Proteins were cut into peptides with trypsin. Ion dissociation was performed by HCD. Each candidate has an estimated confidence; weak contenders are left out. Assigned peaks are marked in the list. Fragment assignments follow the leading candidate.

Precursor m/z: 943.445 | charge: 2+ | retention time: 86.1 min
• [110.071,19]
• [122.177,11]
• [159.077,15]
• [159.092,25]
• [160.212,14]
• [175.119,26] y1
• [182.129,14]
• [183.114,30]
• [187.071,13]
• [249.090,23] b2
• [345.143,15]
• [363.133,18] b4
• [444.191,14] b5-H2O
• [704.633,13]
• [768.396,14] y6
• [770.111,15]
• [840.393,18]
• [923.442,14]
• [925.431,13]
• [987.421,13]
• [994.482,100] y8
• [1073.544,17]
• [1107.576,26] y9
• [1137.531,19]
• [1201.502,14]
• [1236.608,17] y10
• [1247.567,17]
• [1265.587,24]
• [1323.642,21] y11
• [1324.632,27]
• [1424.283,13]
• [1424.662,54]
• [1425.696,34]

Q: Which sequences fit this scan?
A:
- M(ox)TGGVTSELPETEYSLR (secure)

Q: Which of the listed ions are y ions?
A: y1, y6, y8, y9, y10 and y11.

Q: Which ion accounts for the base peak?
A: You are looking at y8 at m/z 994.482, which corresponds to the last 8 residues (PETEYSLR), charge 1+.

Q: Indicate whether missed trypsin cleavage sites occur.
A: No.

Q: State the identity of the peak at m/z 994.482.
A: The peak at m/z 994.482 is assigned to y8, which represents the last 8 residues (PETEYSLR), charge 1+.